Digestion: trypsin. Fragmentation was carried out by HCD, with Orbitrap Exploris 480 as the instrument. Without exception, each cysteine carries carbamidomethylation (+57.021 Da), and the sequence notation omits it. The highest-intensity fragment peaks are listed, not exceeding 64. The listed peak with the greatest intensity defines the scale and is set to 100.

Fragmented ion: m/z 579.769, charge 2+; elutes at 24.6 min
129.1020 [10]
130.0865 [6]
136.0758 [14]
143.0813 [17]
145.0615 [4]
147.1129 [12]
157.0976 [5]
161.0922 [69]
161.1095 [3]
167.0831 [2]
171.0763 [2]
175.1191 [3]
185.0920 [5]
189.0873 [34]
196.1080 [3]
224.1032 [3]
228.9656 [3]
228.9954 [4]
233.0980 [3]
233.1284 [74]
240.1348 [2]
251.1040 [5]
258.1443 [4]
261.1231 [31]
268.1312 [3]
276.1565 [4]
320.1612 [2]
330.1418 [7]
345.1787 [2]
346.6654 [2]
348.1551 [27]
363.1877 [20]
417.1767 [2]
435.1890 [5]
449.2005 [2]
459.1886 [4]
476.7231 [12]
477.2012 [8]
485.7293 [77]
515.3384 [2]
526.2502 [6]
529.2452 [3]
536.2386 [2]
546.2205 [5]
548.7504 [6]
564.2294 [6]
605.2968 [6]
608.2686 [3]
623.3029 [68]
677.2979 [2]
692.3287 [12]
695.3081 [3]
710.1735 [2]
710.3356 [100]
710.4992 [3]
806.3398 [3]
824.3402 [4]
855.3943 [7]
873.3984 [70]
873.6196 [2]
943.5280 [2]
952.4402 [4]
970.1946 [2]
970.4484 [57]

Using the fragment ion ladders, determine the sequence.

Precursor (2+) at m/z 579.769: neutral mass 1157.523 Da.

y ions: C-terminus first, starting mass water plus a proton (19.018):
y1 147.1129: +128.0951 = K
y2 276.1565: +129.0436 = E
y3 363.1877: +87.0312 = S
y4 526.2502: +163.0625 = Y
y5 623.3029: +97.0527 = P
y6 710.3356: +87.0327 = S
y7 873.3984: +163.0628 = Y
y8 970.4484: +97.0500 = P
The whole peptide (MH+) lies 188.08 above the last y ion, matching a gap consistent with S + T

b series read N-terminus first; origin at a proton (1.007):
b2 189.0873: +188.0800 = a gap consistent with G + M, or S + T
b4 449.2005: +260.1132 = a gap consistent with L/I + M(+15.99), or P + Y
b5 536.2386: +87.0381 = S

These steps get as far as [188.0800]PYSPYSEK, leaving the gaps open.

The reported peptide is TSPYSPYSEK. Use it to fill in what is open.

188.0800: TS, 188.080 by calculation
Peptide mass: 1157.524 Da (calculated).

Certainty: near certain
Ions assigned:
y1	147.1129
y2	276.1565
y3	363.1877
y4	526.2502
y5	623.3029
y6	710.3356
y7	873.3984
y8	970.4484
y8^2	485.7293
y9^2	529.2452
b2	189.0873
b4	449.2005
b5	536.2386
y1-18	129.1020
y1-17	130.0865
y3-18	345.1787
y5-18	605.2968
y6-18	692.3287
y6-18^2	346.6654
y7-18	855.3943
y8-18	952.4402
y8-18^2	476.7231
b2-18	171.0763
b3-18	268.1312
a2	161.0922
a3	258.1443
int. SP-28	157.0976
int. SP-18	167.0831
int. SP	185.0920
int. PY-28	233.1284
int. YS	251.1040
int. PY	261.1231
int. SPY-18	330.1418
int. SPY	348.1551
int. SPYS	435.1890
int. PYSE	477.2012
int. PYSPY	608.2686
int. PYSPYS	695.3081
imm Y	136.0758